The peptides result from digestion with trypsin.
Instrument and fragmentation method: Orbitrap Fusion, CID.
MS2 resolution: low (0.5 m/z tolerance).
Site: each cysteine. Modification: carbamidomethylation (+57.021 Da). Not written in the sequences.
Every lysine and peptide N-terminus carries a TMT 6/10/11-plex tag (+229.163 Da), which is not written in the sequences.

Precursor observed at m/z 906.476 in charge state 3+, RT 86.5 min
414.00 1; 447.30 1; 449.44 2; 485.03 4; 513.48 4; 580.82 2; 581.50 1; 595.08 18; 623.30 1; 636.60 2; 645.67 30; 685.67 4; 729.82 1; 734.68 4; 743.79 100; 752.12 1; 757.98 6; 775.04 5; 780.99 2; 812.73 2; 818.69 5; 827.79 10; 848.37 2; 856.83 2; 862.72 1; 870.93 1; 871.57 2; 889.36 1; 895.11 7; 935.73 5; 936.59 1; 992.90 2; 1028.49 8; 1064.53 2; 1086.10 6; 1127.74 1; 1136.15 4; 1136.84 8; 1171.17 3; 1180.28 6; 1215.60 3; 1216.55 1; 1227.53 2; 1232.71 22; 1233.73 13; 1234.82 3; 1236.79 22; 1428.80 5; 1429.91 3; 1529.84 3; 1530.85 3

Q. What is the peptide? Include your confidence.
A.
1. KAPAAAGYTPVPASENADTSINN, probability 99%

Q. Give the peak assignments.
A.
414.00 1 ?; 447.30 1 ?; 449.44 2 b5++; 485.03 4 b6++; 513.48 4 b7++; 580.82 2 ?; 581.50 1 ?; 595.08 18 b8++; 623.30 1 ?; 636.60 2 ?; 645.67 30 b9++; 685.67 4 ?; 729.82 1 ?; 734.68 4 ?; 743.79 100 b11++; 752.12 1 ?; 757.98 6 ?; 775.04 5 ?; 780.99 2 ?; 812.73 2 ?; 818.69 5 b13-H2O++; 827.79 10 b13++; 848.37 2 ?; 856.83 2 ?; 862.72 1 ?; 870.93 1 ?; 871.57 2 ?; 889.36 1 ?; 895.11 7 ?; 935.73 5 b15++; 936.59 1 ?; 992.90 2 b16++; 1028.49 8 b17++; 1064.53 2 y10; 1086.10 6 ?; 1127.74 1 ?; 1136.15 4 b19++; 1136.84 8 ?; 1171.17 3 ?; 1180.28 6 ?; 1215.60 3 y12-NH3; 1216.55 1 y12-NH3 13C; 1227.53 2 b21-H2O++; 1232.71 22 y12; 1233.73 13 y12 13C; 1234.82 3 ?; 1236.79 22 ?; 1428.80 5 y14; 1429.91 3 y14 13C; 1529.84 3 y15; 1530.85 3 y15 13C

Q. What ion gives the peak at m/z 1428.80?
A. At m/z 1428.80: y14, corresponding to the last 14 residues (PVPASENADTSINN), charge 1+.

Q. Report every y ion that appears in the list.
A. y10, y12, y14 and y15.